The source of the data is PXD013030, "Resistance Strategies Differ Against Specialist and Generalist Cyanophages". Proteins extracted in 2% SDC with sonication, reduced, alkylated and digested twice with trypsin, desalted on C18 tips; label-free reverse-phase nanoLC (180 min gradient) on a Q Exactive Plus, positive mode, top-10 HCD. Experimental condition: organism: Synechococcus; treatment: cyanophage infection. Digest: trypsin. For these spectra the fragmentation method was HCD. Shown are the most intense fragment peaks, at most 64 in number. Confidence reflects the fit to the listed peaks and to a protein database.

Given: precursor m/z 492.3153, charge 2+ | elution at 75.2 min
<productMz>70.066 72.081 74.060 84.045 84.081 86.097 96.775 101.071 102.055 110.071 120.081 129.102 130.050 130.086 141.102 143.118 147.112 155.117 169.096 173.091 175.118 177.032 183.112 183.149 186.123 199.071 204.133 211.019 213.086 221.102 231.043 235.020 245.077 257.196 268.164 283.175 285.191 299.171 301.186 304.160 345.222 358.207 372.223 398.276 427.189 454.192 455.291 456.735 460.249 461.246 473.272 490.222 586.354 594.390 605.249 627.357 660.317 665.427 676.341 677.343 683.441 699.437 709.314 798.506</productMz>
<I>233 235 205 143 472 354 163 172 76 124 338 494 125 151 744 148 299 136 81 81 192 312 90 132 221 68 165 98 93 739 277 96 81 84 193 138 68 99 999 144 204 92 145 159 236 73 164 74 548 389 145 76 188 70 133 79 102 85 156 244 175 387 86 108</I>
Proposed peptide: (+57.02)-KVILTAPGK
Conf.: very likely
Modified residues: carbamidomethylation on the N-terminus
Formula: C45H82N12O12
Error: -1.5 ppm
Intensity explained: 44%
Order not shown by the fragments: none
Labelled peaks:
70.066	immonium P
72.081	immonium V
74.060	immonium T
84.081	immonium K-NH3
86.097	immonium L/I
129.102	y1-H2O
130.086	y1-NH3
147.112	y1
186.123	b1
204.133	y2
257.196	a2
268.164	b2-NH3
283.175	y3-H2O
285.191	b2
301.186	y3
372.223	y4
398.276	b3
473.272	y5
586.354	y6
594.390	b5-H2O
665.427	b6-H2O
683.441	b6
699.437	y7
798.506	y8